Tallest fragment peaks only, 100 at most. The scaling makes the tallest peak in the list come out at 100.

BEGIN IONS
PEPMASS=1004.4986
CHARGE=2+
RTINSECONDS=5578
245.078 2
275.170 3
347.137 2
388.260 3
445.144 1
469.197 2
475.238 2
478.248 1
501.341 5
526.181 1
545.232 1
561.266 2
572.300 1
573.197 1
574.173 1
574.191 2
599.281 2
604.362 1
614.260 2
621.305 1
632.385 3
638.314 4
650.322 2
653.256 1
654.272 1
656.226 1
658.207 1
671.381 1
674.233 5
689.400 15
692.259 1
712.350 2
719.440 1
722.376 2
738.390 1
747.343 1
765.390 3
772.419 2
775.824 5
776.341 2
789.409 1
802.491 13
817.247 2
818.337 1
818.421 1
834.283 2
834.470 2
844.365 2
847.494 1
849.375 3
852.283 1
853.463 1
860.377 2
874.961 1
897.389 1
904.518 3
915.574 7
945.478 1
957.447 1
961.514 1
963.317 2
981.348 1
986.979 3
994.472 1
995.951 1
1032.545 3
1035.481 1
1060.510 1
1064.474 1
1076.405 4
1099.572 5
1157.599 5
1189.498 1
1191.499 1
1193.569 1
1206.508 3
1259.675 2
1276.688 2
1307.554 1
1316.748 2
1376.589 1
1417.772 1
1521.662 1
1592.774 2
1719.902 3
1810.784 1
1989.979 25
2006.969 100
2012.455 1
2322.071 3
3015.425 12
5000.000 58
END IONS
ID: QMSDETC[Carbamidomethyl]QLILGMILQK (prob. 0.99)
Mods: carbamidomethylation on C7; Molecular formula: C84H146N22O28S3; Monoisotopic mass: 2006.9839 Da; Precursor error: -0.6 ppm; Intensity explained: 20%; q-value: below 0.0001; Precursor neutral mass: 2006.983 Da; Stretches of unproven order: Q1-M2, D4-E5, Q8-L9, Q16-K17
Ion assignments: 275.17 -> y2+; 347.14 -> b3+; 388.26 -> y3+; 445.14 -> b4-NH3+; 501.34 -> y4+; 573.20 -> b5-H2O+; 574.17 -> b5-NH3+; 632.39 -> y5+; 674.23 -> b6-H2O+; 689.40 -> y6+; 692.26 -> b6+; 802.49 -> y7+; 834.28 -> b7-H2O+; 852.28 -> b7+; 874.96 -> y15++; 915.57 -> y8+; 963.32 -> b8-NH3+; 1076.41 -> b9-NH3+; 1189.50 -> b10-NH3+; 1206.51 -> b10+; 1316.75 -> y11+; 1417.77 -> y12+

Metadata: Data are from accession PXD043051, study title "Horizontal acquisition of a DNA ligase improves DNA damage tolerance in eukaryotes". The sample analysed here came from Adineta vaga. Protease for the digest: trypsin. What were the spectra measured on? timsTOF Pro.